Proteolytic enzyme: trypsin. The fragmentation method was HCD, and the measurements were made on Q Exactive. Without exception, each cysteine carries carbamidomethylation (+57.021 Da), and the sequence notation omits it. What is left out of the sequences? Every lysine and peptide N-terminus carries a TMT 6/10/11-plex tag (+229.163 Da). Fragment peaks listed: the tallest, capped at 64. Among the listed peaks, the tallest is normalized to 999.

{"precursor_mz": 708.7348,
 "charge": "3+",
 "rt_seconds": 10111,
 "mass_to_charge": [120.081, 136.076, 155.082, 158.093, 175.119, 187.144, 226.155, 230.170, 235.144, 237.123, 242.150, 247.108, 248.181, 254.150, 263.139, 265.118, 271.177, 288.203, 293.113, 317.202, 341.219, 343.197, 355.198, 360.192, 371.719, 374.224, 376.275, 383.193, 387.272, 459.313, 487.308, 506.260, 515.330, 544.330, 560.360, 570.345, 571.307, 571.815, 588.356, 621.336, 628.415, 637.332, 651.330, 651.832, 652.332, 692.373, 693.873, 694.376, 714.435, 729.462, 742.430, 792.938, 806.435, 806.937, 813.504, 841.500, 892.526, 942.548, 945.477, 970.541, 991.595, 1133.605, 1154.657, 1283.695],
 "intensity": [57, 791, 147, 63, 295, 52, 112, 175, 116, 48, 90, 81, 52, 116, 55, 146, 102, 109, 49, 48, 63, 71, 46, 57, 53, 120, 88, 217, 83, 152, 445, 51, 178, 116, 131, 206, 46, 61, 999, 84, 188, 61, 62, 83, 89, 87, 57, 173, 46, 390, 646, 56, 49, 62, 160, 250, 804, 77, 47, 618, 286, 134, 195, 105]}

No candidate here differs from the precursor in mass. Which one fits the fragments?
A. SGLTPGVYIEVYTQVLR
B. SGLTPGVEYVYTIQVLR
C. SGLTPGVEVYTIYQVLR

Option: B; peptide: SGLTPGVEYVYTIQVLR. b and y ion matches: 11 for A, 18 for B and 14 for C.

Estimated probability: 0.99
Annotated peaks: 175.119 is y1, 288.203 is y2, 387.272 is y3, 515.330 is y4, 628.415 is y5, 729.462 is y6, 892.526 is y7, 991.595 is y8, 1154.657 is y9, 1283.695 is y10, 317.202 is b1, 374.224 is b2, 487.308 is b3, 588.356 is b4, 742.430 is b6, 841.500 is b7, 970.541 is b8, 1133.605 is b9, 158.093 is y1-NH3, 271.177 is y2-NH3, 570.345 is b4-H2O, 459.313 is a3, 560.360 is a4, 714.435 is a6, 813.504 is a7, 942.548 is a8, 155.082 is internal PG, 235.144 is internal YV-CO, 237.123 is internal YT-CO, 242.150 is internal IQ, 247.108 is internal YT-H2O, 254.150 is internal PGV, 263.139 is internal YV, 265.118 is internal YT, 293.113 is internal EY, 341.219 is internal IQV, 343.197 is internal TIQ, 355.198 is internal TPGV, 383.193 is internal PGVE, 506.260 is internal YTIQ, 136.076 is imm Y, 230.170 is whole tag